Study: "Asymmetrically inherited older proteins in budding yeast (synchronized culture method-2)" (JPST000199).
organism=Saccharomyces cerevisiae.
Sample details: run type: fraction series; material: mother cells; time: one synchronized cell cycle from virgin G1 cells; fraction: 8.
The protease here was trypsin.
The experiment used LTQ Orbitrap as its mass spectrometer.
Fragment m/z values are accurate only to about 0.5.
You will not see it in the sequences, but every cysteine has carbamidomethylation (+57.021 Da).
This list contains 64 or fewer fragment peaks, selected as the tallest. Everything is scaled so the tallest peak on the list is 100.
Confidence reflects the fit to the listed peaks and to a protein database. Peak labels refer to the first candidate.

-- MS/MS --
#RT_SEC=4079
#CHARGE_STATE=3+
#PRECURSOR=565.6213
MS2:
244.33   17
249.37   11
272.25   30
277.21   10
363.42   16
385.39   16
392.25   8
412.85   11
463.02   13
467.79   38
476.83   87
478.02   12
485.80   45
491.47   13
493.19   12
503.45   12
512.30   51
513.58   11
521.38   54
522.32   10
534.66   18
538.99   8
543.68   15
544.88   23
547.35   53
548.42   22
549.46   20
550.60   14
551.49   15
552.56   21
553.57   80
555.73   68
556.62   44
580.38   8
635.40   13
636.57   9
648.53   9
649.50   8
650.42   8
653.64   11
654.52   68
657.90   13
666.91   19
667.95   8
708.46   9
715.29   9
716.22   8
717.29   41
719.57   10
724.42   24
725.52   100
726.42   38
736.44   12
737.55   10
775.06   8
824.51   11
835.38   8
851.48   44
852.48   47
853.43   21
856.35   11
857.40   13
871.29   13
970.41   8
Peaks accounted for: 491.47: y4; 654.52: y5; 725.52: y6; 824.51: y7; 412.85: y7^2+; 871.29: b7; 970.41: b8; 485.80: b8^2+; 521.38: b9^2+; 666.91: b11^2+; 476.83: b8-H2O^2+; 657.90: b11-H2O^2+; 363.42: y3 or y6^2+; 512.30: b9-H2O^2+ or a4; 726.42: y6 isotope
Leading candidate: EHWSETTVAYQLPK[Label:13C(6)] (confidence 99%)
Modified residues: a heavy SILAC label on K14; Error: +0.8 ppm; Cleavages seen: 5 of 13; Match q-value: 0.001; Organism: Saccharomyces cerevisiae